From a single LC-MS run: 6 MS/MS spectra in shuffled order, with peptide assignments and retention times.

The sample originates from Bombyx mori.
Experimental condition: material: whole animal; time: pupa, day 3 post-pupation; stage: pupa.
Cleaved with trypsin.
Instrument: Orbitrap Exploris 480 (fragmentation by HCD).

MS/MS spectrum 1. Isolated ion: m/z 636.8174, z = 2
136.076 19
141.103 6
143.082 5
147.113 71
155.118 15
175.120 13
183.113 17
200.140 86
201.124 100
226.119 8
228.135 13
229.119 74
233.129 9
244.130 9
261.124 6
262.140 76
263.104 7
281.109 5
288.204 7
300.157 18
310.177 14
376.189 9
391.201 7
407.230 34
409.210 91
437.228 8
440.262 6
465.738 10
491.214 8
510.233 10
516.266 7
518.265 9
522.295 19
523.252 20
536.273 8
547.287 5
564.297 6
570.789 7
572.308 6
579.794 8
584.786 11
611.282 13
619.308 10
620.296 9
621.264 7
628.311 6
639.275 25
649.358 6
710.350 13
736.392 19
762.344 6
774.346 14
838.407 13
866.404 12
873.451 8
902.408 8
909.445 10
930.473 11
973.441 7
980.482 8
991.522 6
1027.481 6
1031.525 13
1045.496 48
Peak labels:
a2+: 200.14
y1+: 147.11
y9+: 1045.50
y3+: 407.23
y9++: 523.25
Y immonium: 136.08
y6+: 736.39
y2+: 310.18
b2+: 228.14
a8+: 838.41
b8+: 866.40
y8+: 930.47
y8++: 465.74
y4-H2O+: 518.27
y4+: 536.27
y7++: 437.23
y7+: 873.45
y10++: 579.79
y10-H2O++: 570.79
y9-H2O+: 1027.48
y5+: 649.36
Hits:
1. NLN(+0.98)GHSIEPYK (high)
Elution time: 46.1 minutes

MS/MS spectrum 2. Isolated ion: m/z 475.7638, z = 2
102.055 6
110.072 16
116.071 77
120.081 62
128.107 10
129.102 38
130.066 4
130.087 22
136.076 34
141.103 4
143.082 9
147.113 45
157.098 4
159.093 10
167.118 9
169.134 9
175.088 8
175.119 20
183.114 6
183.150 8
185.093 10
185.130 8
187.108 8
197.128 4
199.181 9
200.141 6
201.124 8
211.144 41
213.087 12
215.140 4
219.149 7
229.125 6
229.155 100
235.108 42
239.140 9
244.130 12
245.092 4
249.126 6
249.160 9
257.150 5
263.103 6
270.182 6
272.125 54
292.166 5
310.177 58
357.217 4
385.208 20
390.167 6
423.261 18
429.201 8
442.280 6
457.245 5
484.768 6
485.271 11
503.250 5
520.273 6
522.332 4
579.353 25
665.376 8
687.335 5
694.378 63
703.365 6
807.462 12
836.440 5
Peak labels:
a2+: 229.16
a1+: 116.07
y6+: 694.38
y2+: 310.18
internal-DGV: 272.13
y1+: 147.11
y1-H2O+: 129.10
Y immonium: 136.08
y5+: 579.35
y1-NH3+: 130.09
internal-IDGV: 385.21
y3+: 423.26
y7+: 807.46
b2-H2O+: 239.14
b4+: 429.20
internal-GVL: 270.18
y2-H2O+: 292.17
b2+: 257.15
internal-GV: 157.10
y4+: 522.33
Hits:
1. (+42.01)-TIDGVLYK (fairly high)
Elution time: 74.2 minutes

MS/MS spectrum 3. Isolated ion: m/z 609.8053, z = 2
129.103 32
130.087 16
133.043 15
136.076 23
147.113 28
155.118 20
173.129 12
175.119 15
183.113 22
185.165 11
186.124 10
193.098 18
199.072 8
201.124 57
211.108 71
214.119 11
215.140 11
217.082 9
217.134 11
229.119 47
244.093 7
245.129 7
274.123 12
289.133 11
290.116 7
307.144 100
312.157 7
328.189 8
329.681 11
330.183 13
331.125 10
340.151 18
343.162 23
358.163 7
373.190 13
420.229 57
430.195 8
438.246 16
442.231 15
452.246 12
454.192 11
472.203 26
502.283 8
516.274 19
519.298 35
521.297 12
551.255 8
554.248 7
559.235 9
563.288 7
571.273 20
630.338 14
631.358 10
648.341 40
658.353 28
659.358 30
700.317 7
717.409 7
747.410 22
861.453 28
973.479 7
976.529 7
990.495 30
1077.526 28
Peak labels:
y2+: 307.14
b2-H2O+: 211.11
y3+: 420.23
a2+: 201.12
b2+: 229.12
y5+: 648.34
y4+: 519.30
y1-H2O+: 129.10
y8+: 990.50
y1+: 147.11
y9+: 1077.53
y7+: 861.45
b4+: 472.20
internal-ENV: 343.16
y6+: 747.41
b5+: 571.27
b3-H2O+: 340.15
y1-NH3+: 130.09
internal-NVEV: 442.23
C(cam) immonium: 133.04
internal-VIC(+57.02): 373.19
internal-IC(+57.02): 274.12
internal-NV: 214.12
b4-H2O+: 454.19
y2-H2O+: 289.13
internal-SEN: 331.13
internal-NV-CO: 186.12
internal-SE: 217.08
internal-VEV: 328.19
internal-SE-H2O: 199.07
internal-SENV: 430.20
b5-NH3+: 554.25
internal-EN: 244.09
y2-NH3+: 290.12
b3+: 358.16
b6+: 700.32
Hits:
1. (+42.01)-VSENVEVIC(+57.02)K (fairly high)
Elution time: 63.5 minutes

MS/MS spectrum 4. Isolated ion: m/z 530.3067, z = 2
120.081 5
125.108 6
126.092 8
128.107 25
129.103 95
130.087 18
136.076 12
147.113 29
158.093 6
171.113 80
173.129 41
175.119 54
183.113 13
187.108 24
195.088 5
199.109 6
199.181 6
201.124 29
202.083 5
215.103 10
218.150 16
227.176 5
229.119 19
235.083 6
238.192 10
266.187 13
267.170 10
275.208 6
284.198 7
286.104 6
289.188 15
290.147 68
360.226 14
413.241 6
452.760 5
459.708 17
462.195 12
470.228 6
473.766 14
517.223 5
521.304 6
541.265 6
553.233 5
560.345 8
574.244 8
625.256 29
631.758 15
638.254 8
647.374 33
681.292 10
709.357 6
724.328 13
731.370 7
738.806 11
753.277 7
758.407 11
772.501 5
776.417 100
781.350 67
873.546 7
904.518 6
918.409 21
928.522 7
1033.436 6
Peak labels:
y8+: 776.42
y1-H2O+: 129.10
y7+: 647.37
y1+: 147.11
y2-NH3+: 201.12
a1+: 128.11
y1-NH3+: 130.09
y2+: 218.15
y3+: 289.19
y4+: 360.23
b2-H2O+: 266.19
y8-H2O+: 758.41
b2-NH3+: 267.17
y6+: 560.35
b2+: 284.20
y9+: 904.52
b3+: 413.24
precursor-H2O++: 521.30
y9++: 452.76
Hits:
1. (+42.01)-LKESSIAAAK (fairly high)
Elution time: 43.1 minutes

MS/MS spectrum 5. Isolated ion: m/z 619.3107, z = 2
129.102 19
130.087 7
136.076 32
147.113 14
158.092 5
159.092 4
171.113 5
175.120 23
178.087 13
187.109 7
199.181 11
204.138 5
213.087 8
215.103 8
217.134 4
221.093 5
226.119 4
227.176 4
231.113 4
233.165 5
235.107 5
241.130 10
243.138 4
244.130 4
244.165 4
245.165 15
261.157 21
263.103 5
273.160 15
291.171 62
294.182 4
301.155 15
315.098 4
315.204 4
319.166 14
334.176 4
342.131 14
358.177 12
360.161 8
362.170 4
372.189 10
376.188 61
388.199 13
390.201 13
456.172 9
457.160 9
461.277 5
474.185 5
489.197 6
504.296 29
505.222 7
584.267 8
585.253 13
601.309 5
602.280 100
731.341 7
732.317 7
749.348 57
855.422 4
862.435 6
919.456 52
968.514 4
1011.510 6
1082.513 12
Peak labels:
y5+: 602.28
a2+: 291.17
b3+: 376.19
y6+: 749.35
y8+: 919.46
Y immonium: 136.08
y2+: 261.16
y1-H2O+: 129.10
b2-H2O+: 301.16
internal-PDE: 342.13
y1+: 147.11
b2+: 319.17
y5-NH3+: 585.25
y3+: 390.20
y9+: 1082.51
b3-H2O+: 358.18
y3-H2O+: 372.19
internal-PDEN: 456.17
internal-PD: 213.09
y5-H2O+: 584.27
y1-NH3+: 130.09
y6-H2O+: 731.34
y6-NH3+: 732.32
y4+: 505.22
internal-FPDE: 489.20
y7+: 862.44
internal-YG: 221.09
internal-GI: 171.11
internal-YGI: 334.18
y2-NH3+: 244.13
Hits:
1. (+42.01)-LYGIFPDENK (fairly high)
Elution time: 102.9 minutes

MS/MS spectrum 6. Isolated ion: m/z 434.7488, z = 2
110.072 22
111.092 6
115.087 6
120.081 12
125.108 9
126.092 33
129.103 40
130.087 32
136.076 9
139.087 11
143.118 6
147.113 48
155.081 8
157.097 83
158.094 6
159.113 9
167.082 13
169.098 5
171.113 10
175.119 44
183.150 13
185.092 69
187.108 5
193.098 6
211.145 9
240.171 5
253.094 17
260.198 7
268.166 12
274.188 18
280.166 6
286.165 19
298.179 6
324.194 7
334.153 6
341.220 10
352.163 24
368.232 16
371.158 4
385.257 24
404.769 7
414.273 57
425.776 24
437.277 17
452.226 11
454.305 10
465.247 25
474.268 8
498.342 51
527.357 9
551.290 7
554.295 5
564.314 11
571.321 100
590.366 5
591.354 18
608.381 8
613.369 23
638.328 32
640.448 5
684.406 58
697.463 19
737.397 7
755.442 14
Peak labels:
a2+: 157.10
b2+: 185.09
y6+: 684.41
y4+: 498.34
y1+: 175.12
y3+: 385.26
y5+: 613.37
y3-NH3+: 368.23
y7+: 755.44
b2-H2O+: 167.08
y1-NH3+: 158.09
y5-H2O++: 298.18
b4+: 371.16
Hits:
1. (+42.01)-AAADLPLR (fairly high)
Elution time: 63.6 minutes